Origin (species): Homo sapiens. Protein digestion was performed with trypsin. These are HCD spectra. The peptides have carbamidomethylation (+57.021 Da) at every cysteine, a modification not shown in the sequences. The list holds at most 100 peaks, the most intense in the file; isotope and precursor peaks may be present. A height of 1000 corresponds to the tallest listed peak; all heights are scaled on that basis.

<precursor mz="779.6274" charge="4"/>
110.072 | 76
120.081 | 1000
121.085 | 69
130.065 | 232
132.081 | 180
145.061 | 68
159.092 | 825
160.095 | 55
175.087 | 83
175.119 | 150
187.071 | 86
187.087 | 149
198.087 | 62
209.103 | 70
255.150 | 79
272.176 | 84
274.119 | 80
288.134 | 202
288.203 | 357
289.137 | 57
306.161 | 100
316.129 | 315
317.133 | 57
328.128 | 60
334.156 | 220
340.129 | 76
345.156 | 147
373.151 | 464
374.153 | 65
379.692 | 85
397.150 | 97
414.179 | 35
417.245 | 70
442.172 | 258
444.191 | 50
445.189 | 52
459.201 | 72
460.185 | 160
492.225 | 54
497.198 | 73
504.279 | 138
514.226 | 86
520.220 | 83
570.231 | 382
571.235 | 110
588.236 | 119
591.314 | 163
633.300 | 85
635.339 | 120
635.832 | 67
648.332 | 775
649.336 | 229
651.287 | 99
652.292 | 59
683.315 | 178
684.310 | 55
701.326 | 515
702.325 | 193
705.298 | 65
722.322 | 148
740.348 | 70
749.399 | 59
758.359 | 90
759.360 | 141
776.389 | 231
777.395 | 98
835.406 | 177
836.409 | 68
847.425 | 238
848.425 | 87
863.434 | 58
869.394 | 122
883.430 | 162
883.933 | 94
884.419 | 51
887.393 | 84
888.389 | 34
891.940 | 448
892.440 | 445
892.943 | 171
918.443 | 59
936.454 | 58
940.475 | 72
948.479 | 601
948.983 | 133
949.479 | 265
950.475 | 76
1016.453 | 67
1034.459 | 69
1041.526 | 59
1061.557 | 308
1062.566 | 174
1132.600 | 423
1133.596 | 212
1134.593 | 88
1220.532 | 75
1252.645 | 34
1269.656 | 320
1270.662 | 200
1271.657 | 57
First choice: (pyro)-QGFGSQLGEFWLGNDNIHALTAQGSSELR [firm]
Theoretical neutral mass: 3114.4795 Da | Precursor mass error: +0.3 ppm | Share of listed intensity explained: 82% | Bond coverage: 23 of 28 | Protein: Ficolin-1 (FCN1, O00602) | Residues: 177-205 | Taxon: Homo sapiens | Neutral mass: 3114.480 Da
Ion assignments:
imm. H: 110.072
imm. F: 120.081
imm. F 13C: 121.085
GS internal: 145.061
imm. W: 159.092
imm. W 13C: 160.095
y1: 175.119
GE internal: 187.071
HA internal: 209.103
a3: 288.134
y2: 288.203
a3 13C: 289.137
FW-28 internal: 306.161
b3: 316.129
b3 13C: 317.133
FW internal: 334.156
a4: 345.156
b4: 373.151
b4 13C: 374.153
y7-18(2+): 379.692
y3: 417.245
b5-18: 442.172
b5: 460.185
y4: 504.279
GEFW internal: 520.220
b6-18: 570.231
b6-18 13C: 571.235
b6: 588.236
y5: 591.314
y12(2+): 635.339
y6: 648.332
y6 13C: 649.336
b7-18: 683.315
b7-17: 684.310
b7: 701.326
b7 13C: 702.325
b8-18: 740.348
b8: 758.359
y7-17: 759.360
y7: 776.389
y7 13C: 777.395
y8: 847.425
y8 13C: 848.425
y16(2+): 863.434
y17-17(2+): 883.430
y17-17(2+) 13C: 883.933
b9: 887.393
b9 13C: 888.389
y17(2+): 891.940
y17(2+) 13C: 892.440
y17(2+) 13C2: 892.943
y9: 948.479
y9 13C: 949.479
y9 13C2: 950.475
b10-18: 1016.453
b10: 1034.459
y19(2+): 1041.526
y10: 1061.557
y10 13C: 1062.566
y11: 1132.600
y11 13C: 1133.596
y11 13C2: 1134.593
b11: 1220.532
y12-17: 1252.645
y12: 1269.656
y12 13C: 1270.662
y12 13C2: 1271.657